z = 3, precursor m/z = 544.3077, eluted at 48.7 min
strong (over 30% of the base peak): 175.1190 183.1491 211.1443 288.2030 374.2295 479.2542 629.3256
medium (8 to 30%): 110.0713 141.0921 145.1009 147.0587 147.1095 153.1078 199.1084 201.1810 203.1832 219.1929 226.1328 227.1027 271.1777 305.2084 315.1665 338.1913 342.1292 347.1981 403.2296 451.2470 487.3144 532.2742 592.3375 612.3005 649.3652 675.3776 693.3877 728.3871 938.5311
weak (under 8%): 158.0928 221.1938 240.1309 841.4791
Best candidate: [iTRAQ8plex]-C[Propionamide]LTPLVPEDLR
Est. probability: 90%
Other candidates: none
Precursor error: -3.3 ppm | Intensity explained: 69% | Bonds covered: 10 of 10 | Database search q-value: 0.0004 | Measured neutral mass: 1629.901 Da | Residues the ladder does not order: none
Annotated peaks: 158.0928 (y1-NH3) | 175.1190 (y1) | 183.1491 (int PL-CO) | 199.1084 (int TP) | 211.1443 (int PL) | 227.1027 (int PE) | 271.1777 (y2-NH3) | 288.2030 (y2) | 315.1665 (y5^2+) | 342.1292 (int PED) | 347.1981 (y9^3+) | 403.2296 (y3) | 479.2542 (b1) | 532.2742 (y4) | 592.3375 (b2) | 612.3005 (y5-NH3) | 629.3256 (y5) | 675.3776 (b3-H2O) | 693.3877 (b3) | 728.3871 (y6) | 841.4791 (y7) | 938.5311 (y8)

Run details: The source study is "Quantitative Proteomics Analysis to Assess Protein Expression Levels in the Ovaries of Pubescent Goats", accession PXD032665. The sample under study is from Capra hircus. Experimental condition: strain: Anhui white goat; material: ovary; itraq mix: prepubertal and pubertal ovaries. Proteins were proteolysed with trypsin. The spectra were recorded on Q Exactive HF.